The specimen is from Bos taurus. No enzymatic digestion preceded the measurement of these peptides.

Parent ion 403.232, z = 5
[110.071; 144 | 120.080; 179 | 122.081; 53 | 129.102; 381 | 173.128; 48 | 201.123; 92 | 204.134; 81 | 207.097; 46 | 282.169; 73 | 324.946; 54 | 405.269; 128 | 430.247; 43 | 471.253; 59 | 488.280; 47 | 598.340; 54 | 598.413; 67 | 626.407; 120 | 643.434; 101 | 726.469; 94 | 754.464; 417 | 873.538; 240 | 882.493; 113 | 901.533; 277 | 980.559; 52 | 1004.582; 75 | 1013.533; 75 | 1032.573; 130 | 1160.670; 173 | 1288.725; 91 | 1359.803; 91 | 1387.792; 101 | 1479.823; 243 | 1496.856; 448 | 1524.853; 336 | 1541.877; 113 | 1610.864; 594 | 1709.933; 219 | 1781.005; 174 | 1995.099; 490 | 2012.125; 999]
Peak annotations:
* 110.071 = imm(H)
* 120.080 = imm(F)
* 204.134 = y2
* 430.247 = b10^3
* 471.253 = y5-17
* 488.280 = y5
* 598.413 = a5
* 626.407 = b5
* 726.469 = a6
* 754.464 = b6
* 873.538 = a7
* 901.533 = b7
* 980.559 = y9
* 1004.582 = a8
* 1032.573 = b8
* 1160.670 = b9
* 1288.725 = b10
* 1359.803 = a11
* 1387.792 = b11
* 1496.856 = a12
* 1524.853 = b12
* 1709.933 = b14
* 2012.125 = prec
ID: RRSLIQFMKQVHQGVKG (near certain)
Modified residues: none; Molecular formula: C88H150N30O22S; Calculated monoisotopic mass: 2011.1262 Da; Share of listed intensity explained: 61%; Bond coverage: 10 of 16; Source protein: Carboxypeptidase D (CPD, E1BLR9); Species: Bos taurus; Observed mass: 2011.124 Da